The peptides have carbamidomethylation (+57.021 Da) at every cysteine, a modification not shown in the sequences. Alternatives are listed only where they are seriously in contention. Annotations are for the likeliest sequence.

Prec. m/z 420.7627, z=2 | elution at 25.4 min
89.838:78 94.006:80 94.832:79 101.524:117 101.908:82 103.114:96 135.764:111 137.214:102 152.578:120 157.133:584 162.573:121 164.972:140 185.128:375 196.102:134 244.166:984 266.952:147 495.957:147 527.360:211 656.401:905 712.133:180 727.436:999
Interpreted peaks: 244.17: y2 +PK; 527.36: y5 +GIL; 656.40: y6 +E; 727.44: y7 +A; 185.13: b2 +IA; 157.13: a2
Sequences that fit: {"IAEGILPK": "near certain, 99%"}
Precursor mass error: -1.0 ppm | Backbone bonds with an ion: 4 of 7 | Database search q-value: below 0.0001 | Protein match: Uncharacterized protein (FEAC_02540, A0A0D8FYU5) | Position in protein: 231-238 | Precursor neutral mass: 839.511 Da

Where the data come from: In terms of species, the sample is from Ferrimicrobium acidiphilum DSM 19497. Conditions of this sample: strain: DSM 19497; material: cells. Protease: trypsin. MS instrument: Orbitrap Fusion | fragmentation: HCD.